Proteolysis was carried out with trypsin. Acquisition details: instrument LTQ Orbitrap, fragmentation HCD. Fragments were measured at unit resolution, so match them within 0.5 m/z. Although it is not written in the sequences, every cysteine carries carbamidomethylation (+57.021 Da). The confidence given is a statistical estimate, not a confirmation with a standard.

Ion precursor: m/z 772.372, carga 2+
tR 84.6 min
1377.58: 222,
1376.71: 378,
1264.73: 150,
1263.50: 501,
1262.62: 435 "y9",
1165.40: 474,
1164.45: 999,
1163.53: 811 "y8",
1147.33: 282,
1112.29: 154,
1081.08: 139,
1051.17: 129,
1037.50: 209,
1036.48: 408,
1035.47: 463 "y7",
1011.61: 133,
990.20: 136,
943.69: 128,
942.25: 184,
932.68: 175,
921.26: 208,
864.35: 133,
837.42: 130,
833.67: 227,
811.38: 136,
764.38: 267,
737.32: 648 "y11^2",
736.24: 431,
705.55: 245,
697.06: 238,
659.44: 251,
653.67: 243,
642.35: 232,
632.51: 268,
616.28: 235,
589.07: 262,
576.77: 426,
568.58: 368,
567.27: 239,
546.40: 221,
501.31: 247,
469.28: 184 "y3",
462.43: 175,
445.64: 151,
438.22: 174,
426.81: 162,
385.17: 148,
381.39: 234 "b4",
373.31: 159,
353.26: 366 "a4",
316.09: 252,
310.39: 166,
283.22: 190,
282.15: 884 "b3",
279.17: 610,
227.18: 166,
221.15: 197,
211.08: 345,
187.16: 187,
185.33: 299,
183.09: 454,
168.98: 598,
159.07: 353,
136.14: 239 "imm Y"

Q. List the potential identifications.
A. APLVQNCEYFFR
Posterior probability: 99%
Alternatives: none

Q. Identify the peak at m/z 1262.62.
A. The peak at m/z 1262.62 is the ion y9, which here means the last 9 residues (VQNCEYFFR), charge 1+.